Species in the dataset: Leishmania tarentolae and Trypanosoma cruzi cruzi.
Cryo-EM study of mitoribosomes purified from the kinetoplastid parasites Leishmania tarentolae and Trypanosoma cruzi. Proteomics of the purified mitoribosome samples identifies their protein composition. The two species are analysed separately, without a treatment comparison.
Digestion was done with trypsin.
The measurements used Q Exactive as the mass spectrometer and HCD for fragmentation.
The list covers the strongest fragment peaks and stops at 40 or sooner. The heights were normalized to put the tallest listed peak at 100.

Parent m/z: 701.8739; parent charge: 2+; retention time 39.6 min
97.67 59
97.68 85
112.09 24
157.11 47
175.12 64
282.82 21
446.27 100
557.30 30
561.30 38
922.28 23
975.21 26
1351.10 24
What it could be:
1. TVRAEERDALSR (confidence 90%)
Elemental formula: C56H99N21O21 | Calculated mass: 1401.7324 Da | Precursor error: +0.6 ppm | Matched intensity: 56% | Bond coverage: 4 of 11 | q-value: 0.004
Peak identities: 112.09 [Imm-R-NH3], 157.11 [y1-H2O], 175.12 [y1], 446.27 [y4], 557.30 [b5], 561.30 [y5]